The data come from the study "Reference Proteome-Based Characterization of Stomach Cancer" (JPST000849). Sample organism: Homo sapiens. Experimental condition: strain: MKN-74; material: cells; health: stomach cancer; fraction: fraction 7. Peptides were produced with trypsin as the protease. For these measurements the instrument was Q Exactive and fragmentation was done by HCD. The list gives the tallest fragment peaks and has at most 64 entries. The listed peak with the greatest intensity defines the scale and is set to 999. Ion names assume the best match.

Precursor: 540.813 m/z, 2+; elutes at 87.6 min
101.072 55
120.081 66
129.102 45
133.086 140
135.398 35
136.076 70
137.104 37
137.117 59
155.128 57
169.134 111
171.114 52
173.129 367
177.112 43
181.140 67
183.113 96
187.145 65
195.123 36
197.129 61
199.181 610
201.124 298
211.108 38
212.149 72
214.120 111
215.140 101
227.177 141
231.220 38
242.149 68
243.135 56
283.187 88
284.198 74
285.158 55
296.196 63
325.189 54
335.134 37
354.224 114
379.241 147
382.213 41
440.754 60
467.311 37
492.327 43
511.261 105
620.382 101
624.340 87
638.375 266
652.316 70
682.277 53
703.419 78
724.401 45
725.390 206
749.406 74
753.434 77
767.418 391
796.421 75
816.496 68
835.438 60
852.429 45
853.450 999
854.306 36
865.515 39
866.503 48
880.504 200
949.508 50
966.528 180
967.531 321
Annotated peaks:
155.128  y1 +K[Label:13C(6)15N(2)]
212.149  y2 +G
283.187  y3 +A
354.224  y4 +A
467.311  y5 +I
638.375  y7 +GN
767.418  y8 +E
880.504  y9 +I
440.754  y9²⁺
967.531  y10 +S
201.124  b2 +IS
137.117  y1-H2O
195.123  y2-NH3
749.406  y8-H2O
183.113  b2-H2O
296.196  b3-H2O
173.129  a2
285.158  int. GNI
Plausible peptides:
* ISIEGNIAAGK[Label:13C(6)15N(2)]: 0.99
Mods: a heavy SILAC label on K11
Molecular formula: C40[13C]6H81N11[15N]2O16
Calculated mass: 1079.6066 Da
Share of listed intensity explained: 35%
Backbone bonds with an ion: 9 of 10
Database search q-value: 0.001
Protein's organism: Homo sapiens
Order not shown by the fragments: G5-N6